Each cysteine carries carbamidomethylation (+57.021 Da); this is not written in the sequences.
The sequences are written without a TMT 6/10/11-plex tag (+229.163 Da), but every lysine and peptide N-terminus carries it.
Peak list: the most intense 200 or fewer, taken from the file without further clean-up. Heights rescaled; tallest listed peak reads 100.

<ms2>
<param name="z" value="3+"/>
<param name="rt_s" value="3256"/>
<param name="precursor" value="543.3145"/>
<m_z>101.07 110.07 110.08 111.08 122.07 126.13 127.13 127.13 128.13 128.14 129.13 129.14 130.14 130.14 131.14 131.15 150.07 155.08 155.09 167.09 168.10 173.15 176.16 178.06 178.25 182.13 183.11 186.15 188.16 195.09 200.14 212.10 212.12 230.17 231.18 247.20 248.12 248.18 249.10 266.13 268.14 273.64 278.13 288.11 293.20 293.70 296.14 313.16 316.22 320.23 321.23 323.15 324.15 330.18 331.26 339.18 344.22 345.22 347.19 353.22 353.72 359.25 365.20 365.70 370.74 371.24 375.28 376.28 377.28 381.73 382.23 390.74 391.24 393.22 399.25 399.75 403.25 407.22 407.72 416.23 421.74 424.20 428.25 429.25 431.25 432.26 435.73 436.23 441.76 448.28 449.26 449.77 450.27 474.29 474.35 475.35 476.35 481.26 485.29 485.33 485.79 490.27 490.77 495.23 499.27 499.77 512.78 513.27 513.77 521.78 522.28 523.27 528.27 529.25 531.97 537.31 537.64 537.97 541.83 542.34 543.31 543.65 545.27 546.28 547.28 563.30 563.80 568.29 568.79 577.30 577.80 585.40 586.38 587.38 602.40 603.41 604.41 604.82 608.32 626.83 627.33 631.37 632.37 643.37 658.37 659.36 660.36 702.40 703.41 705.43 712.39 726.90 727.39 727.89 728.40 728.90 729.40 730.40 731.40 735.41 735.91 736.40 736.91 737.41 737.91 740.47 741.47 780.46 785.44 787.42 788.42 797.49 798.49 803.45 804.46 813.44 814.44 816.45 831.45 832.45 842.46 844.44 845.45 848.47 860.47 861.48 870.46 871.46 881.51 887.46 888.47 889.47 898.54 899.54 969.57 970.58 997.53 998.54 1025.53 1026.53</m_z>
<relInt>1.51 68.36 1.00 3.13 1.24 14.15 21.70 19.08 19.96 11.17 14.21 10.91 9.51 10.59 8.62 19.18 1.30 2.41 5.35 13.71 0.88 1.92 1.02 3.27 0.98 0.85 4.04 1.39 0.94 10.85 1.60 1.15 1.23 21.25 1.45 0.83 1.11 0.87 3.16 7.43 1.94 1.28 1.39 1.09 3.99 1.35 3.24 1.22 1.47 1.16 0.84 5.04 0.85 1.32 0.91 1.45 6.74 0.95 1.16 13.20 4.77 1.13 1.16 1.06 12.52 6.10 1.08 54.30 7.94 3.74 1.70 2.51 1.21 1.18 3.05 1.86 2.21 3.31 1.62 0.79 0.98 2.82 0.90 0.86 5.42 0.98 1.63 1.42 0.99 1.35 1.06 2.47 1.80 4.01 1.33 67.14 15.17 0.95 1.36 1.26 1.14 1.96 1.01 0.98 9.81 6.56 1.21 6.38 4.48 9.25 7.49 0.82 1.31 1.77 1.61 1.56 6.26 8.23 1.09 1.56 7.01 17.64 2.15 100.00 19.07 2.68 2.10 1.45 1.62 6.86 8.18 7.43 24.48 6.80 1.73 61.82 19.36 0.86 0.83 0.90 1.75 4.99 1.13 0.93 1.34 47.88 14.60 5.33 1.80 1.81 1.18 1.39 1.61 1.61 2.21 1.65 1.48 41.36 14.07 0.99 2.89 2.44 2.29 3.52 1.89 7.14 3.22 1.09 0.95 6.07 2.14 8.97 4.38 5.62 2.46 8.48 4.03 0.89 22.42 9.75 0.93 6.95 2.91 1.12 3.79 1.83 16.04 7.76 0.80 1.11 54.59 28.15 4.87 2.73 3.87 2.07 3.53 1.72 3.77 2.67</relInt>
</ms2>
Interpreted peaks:
- 376.28: y1
- 475.35: y2
- 603.41: y3
- 740.47: y4
- 370.74: y4++
- 797.49: y5
- 399.25: y5++
- 898.54: y6
- 449.77: y6++
- 969.57: y7
- 485.29: y7++
- 344.22: b1
- 431.25: b2
- 546.28: b3
- 659.36: b4
- 730.40: b5
- 831.45: b6
- 888.47: b7
- 1025.53: b8
- 513.27: b8++
- 577.30: b9++
- 626.83: b10++
- 359.25: y1-NH3
- 585.40: y3-H2O
- 586.38: y3-NH3
- 780.46: y5-NH3
- 390.74: y5-NH3++
- 881.51: y6-NH3
- 528.27: b3-H2O
- 529.25: b3-NH3
- 712.39: b5-H2O
- 813.44: b6-H2O
- 870.46: b7-H2O
- 568.29: b9-H2O++
- 316.22: a1
- 403.25: a2
- 631.37: a4
- 702.40: a5
- 803.45: a6
- 860.47: a7
- 997.53: a8
- 537.31: prec-H2O+++
- 537.64: prec-NH3+++
- 543.31: prec+++
- 167.09: internal GH-CO
- 195.09: internal GH
- 266.13: internal HQ
- 278.13: internal TGH-H2O
- 296.14: internal TGH
- 323.15: internal GHQ
- 365.20: internal HQV
- 424.20: internal TGHQ
- 101.07: immonium Q
- 110.07: immonium H
- 230.17: cleaved tag
- 126.13: tag reporter
- 127.13: tag reporter
- 127.13: tag reporter
- 128.13: tag reporter
- 128.14: tag reporter
- 129.13: tag reporter
- 129.14: tag reporter
- 130.14: tag reporter
- 130.14: tag reporter
- 131.14: tag reporter
- 131.15: tag reporter
- 111.08: immonium H isotope
- 168.10: internal GH-CO isotope
- 231.18: cleaved tag isotope
- 324.15: internal GHQ isotope
- 345.22: b1 isotope
- 371.24: y4++ isotope
- 377.28: y1 isotope
- 391.24: y5-NH3++ isotope
- 399.75: y5++ isotope
- 432.26: b2 isotope
- 450.27: y6++ isotope
- 476.35: y2 isotope
- 485.79: y7++ isotope
- 513.77: b8++ isotope
- 537.97: prec-NH3+++ isotope
- 547.28: b3 isotope
- 568.79: b9-H2O++ isotope
- 577.80: b9++ isotope
- 587.38: y3-NH3 isotope
- 604.41: y3 isotope
- 632.37: a4 isotope
- 660.36: b4 isotope
- 703.41: a5 isotope
- 731.40: b5 isotope
- 741.47: y4 isotope
- 798.49: y5 isotope
- 804.46: a6 isotope
- 814.44: b6-H2O isotope
- 832.45: b6 isotope
- 861.48: a7 isotope
- 871.46: b7-H2O isotope
- 889.47: b7 isotope
- 899.54: y6 isotope
- 970.58: y7 isotope
- 998.54: a8 isotope
- 1026.53: b8 isotope
Leading candidate: NSDIATGHQVK [0.99]
Mods: only the fixed ones
Elemental formula: C64[13C]8H120N18[15N]2O22
Calculated monoisotopic mass: 1626.9095 Da
Precursor error: +7.5 ppm
Matched intensity: 83%
Bond coverage: 10 of 10
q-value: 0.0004
Source protein: Prepilin-type N-terminal cleavage/methylation domain-containing protein (Dhaf_3525, B8FQ82)
Location: 48-58
Precursor neutral mass: 1626.922 Da
Stretches of unproven order: none

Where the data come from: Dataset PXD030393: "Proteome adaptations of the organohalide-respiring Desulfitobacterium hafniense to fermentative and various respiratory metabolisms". The sample under study is from Desulfitobacterium hafniense DCB-2. Cell pellets sonicated, SDS-solubilised, FASP digestion with Lys-C/trypsin, TMT10plex labelling, pooled, OFF-Gel fractionation into 12 fractions; nano RP C18 LC on Orbitrap Fusion Lumos, top-speed DDA with HCD. The sample: strain: DCB-2; material: cells; extract: OFF-Gel peptide fraction; fraction: 09. Digested with trypsin. Which instrument and fragmentation? Orbitrap Fusion Lumos and HCD.